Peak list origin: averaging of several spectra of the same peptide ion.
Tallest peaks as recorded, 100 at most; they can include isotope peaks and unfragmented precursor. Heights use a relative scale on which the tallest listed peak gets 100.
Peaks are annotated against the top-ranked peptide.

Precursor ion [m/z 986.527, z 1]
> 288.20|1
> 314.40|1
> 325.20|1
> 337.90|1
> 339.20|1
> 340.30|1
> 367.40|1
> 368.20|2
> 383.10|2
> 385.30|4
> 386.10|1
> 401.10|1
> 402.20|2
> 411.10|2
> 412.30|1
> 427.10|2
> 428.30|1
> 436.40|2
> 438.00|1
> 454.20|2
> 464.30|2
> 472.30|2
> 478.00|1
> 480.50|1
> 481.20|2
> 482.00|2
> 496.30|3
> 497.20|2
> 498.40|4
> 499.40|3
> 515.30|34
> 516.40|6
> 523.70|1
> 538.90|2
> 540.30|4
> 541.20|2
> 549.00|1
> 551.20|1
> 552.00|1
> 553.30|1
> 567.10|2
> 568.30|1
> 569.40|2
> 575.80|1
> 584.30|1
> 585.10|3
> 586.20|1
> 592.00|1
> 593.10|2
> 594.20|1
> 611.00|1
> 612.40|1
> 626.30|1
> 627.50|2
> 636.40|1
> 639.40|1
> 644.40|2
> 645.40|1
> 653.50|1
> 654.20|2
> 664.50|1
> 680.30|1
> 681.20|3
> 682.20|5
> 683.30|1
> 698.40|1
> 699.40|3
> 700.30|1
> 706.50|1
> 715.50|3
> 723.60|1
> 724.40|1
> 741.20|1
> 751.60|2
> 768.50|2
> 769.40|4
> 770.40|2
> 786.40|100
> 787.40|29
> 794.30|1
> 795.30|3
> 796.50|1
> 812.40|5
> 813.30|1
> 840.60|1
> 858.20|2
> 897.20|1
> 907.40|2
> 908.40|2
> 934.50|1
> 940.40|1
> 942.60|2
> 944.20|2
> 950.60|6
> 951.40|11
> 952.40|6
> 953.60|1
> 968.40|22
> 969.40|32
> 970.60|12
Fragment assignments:
- 454.20: b5-H2O
- 515.30: y4
- 516.40: y4 13C
- 786.40: y7
- 787.40: y7 13C
- 968.40: p-H2O
- 969.40: p-NH3
Hits: {"AEAAEINLR": "high, 99%"}
Modifications: none | Molecular formula: C41H71N13O15 | Source protein: Glycine dehydrogenase (decarboxylating) (gcvP, P33195) | Location: 405-413 | Species: Escherichia coli | Order taken from the database: A1-E2, A3-E5, I6-R9

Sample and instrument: The sample material stems from Escherichia coli. Dissociation method: CID. Fragment tolerance: 0.5 m/z.